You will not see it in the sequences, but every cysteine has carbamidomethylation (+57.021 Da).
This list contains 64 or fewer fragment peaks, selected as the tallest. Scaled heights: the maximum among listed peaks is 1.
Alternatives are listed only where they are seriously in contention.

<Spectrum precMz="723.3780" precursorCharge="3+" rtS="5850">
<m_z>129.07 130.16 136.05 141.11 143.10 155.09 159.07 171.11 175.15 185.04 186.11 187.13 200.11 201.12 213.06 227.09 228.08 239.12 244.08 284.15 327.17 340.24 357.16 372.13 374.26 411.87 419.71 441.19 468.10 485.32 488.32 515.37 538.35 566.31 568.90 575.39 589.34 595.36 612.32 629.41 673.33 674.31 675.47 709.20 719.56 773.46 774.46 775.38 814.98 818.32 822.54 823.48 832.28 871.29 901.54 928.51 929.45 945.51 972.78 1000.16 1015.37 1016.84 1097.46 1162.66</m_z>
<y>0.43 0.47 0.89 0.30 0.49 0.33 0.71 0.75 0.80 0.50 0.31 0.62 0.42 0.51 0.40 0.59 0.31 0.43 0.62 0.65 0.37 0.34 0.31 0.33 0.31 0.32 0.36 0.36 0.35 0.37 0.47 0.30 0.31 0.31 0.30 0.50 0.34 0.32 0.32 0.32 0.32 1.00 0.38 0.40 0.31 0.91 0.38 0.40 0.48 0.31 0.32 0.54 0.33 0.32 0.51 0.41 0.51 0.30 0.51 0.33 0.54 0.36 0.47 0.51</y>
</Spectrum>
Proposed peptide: INEQVEASPEVAQVVSALER
Confidence in the match: 99%
Close rivals: nothing close
PTMs: none
Calculated monoisotopic mass: 2167.1121 Da
Explained intensity: 23%
Bond coverage: 9 of 19
Protein match: Conserved hypothetical alanine and leucine rich protein (MSMEI_2678, I7G7B0)
Residues: 255-274
Species: Mycolicibacterium smegmatis
Precursor neutral mass: 2167.112 Da
Stretches of unproven order: I1-E3, V5-E10, V11-A12, A17-E19
Matched peaks:
m/z 674.31: y6
m/z 773.46: y7
m/z 175.15: y1
m/z 901.54: y8
m/z 575.39: y5
m/z 488.32: y4
m/z 1097.46: b10
m/z 200.11: a2
m/z 675.47: y6 isotope
m/z 774.46: y7 isotope
m/z 485.32: b4
m/z 357.16: b3

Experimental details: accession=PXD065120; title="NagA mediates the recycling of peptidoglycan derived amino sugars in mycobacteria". Sample organism: Mycolicibacterium smegmatis. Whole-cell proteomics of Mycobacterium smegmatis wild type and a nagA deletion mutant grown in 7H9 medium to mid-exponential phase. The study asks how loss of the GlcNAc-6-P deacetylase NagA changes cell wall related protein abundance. Proteolysis: trypsin. The measurements were made on Orbitrap Fusion. Low-resolution MS/MS; allow 0.5 m/z on fragment masses.